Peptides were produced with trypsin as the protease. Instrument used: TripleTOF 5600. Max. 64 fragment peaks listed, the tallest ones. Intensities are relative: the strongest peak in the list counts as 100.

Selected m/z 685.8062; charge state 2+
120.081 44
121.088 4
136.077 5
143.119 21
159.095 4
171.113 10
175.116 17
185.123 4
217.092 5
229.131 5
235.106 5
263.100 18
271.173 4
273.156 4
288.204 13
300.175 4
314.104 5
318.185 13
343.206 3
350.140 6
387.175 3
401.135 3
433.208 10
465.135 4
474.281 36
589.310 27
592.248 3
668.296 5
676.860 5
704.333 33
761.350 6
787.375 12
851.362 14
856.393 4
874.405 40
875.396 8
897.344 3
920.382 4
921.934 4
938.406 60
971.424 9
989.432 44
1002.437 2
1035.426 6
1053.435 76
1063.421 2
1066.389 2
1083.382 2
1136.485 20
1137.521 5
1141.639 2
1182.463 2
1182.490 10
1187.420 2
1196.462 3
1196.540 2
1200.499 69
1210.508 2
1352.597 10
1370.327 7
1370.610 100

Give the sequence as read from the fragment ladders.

The 2+ precursor at m/z 685.8062 corresponds to a neutral mass of 1369.598 Da.

y ladder, starting at 19.018 for water plus a proton, read from the C-terminus:
y1 175.116: +156.098 = R
y2 288.204: +113.088 = L/I
y3 474.281: +186.077 = W
y4 589.310: +115.029 = D
y5 704.333: +115.023 = D
y6 851.362: +147.029 = M(+15.99)
y7 938.406: +87.044 = S
y8 1053.435: +115.029 = D
y9 1200.499: +147.064 = F
Beyond the last y ion, up to the whole peptide (MH+): 170.11 = a gap that could be A + V, or G + L/I

b-ion series, N-terminus onward, starting at 1.007 (a proton):
b2 171.113: +170.106 = a gap that could be A + V, or G + L/I
b3 318.185: +147.072 = F
b4 433.208: +115.023 = D
b? 897.344: +464.136 = residues not identified by this step
(MH+ - H2O) less the final b ion: 455.25 = residues not identified by this step

Combined: [gap 170.106]FDSM[+15.9949]DDWLR. These steps give only the mass of each gap. Each L may be isoleucine.

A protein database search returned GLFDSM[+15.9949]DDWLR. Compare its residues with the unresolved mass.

GL accounts for the 170.106 gap (calc. 170.106).
Calculated mass 1369.597 Da; observed 1369.598 Da.

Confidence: 99%
Annotated peaks: 120.08 immonium F; 143.12 a2; 159.10 immonium W; 171.11 b2; 175.12 y1; 235.11 internal-FD-CO; 263.10 internal-FD; 271.17 y2-NH3; 288.20 y2; 300.18 b3-H2O; 318.19 b3; 433.21 b4; 474.28 y3; 589.31 y4; 592.25 y9-NH3++; 704.33 y5; 787.38 y6-CH4SO; 851.36 y6; 874.41 y7-CH4SO; 897.34 b8; 920.38 y7-H2O; 938.41 y7; 989.43 y8-CH4SO; 1035.43 y8-H2O; 1053.44 y8; 1182.49 y9-H2O; 1200.50 y9; 1370.61 prec